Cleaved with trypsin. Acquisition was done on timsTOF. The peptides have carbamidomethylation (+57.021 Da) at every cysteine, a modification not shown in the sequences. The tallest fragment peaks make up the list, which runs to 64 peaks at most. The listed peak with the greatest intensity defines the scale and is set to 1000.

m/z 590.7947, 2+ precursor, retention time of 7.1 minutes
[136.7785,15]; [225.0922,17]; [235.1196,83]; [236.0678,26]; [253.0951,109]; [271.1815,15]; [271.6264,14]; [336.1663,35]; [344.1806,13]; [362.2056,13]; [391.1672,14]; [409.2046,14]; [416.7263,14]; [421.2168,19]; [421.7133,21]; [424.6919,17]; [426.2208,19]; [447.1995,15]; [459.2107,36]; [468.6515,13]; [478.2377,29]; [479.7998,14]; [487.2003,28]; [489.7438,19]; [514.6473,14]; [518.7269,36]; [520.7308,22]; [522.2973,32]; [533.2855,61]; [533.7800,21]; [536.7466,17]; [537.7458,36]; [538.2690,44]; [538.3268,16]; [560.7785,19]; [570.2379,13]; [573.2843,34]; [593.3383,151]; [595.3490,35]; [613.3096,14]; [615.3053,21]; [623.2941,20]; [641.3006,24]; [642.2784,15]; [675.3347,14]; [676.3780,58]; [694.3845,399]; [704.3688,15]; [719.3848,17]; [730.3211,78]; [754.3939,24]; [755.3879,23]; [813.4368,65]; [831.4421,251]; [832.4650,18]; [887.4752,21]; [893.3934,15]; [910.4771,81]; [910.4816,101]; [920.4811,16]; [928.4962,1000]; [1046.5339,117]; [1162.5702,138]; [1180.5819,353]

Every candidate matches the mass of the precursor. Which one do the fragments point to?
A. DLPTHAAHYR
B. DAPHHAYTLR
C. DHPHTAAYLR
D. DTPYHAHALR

Option C: DHPHTAAYLR. Count the b and y ions that match: 1 for A, 3 for B, 11 for C and 3 for D.

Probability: 0.99
What each peak is: 235.1196 (int(HP)), 253.0951 (b2), 271.1815 (y2-NH3), 336.1663 (int(PHT)), 447.1995 (b8++), 459.2107 (a4), 478.2377 (int(PHTAA)), 487.2003 (b4), 522.2973 (y4), 533.2855 (y9++), 570.2379 (b5-H2O), 593.3383 (y5), 641.3006 (int(PHTAAY)), 676.3780 (y6-H2O), 694.3845 (y6), 730.3211 (b7), 813.4368 (y7-H2O), 831.4421 (y7), 893.3934 (b8), 910.4816 (y8-H2O), 928.4962 (y8), 1180.5819 (p)